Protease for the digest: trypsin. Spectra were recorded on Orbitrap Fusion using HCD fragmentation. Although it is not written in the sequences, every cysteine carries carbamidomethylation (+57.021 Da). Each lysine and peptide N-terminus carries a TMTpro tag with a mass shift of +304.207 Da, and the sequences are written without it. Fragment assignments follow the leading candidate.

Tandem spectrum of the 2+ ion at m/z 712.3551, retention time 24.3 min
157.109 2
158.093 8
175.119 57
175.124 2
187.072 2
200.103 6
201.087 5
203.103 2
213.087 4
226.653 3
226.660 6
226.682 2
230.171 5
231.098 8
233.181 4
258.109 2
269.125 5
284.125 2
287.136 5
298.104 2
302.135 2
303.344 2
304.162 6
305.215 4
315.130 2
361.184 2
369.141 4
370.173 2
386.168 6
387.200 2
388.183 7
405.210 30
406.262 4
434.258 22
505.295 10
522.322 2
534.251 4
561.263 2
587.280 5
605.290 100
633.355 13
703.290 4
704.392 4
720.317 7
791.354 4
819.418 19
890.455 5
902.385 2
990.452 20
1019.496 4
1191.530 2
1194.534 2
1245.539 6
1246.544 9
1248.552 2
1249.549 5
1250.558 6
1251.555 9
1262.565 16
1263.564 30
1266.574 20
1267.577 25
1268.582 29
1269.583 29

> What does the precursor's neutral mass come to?
(m/z − 1.00728) × 2 = 1422.696 Da.

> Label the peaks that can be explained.
175.12: y1, 304.16: y2, 405.21: y3, 534.25: y4, 605.29: y5, 720.32: y6, 791.35: y7, 990.45: y9, 434.26: b1, 505.30: b2, 633.36: b3, 704.39: b4, 819.42: b5, 890.46: b6, 1019.50: b7, 157.11: y1-18, 158.09: y1-17, 287.14: y2-17, 387.20: y3-18, 388.18: y3-17, 587.28: y5-18, 703.29: y6-17, 902.39: y8-17, 406.26: a1, 187.07: internal AD, 200.10: internal AQ, 201.09: internal AE, 203.10: internal ET-28, 213.09: internal ET-18, 231.10: internal ET, 258.11: internal ADA, 284.13: internal AET-18, 302.14: internal AET, 315.13: internal QAD, 386.17: internal AQAD, 305.22: whole tag

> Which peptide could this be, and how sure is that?
EAQADAETER 0.99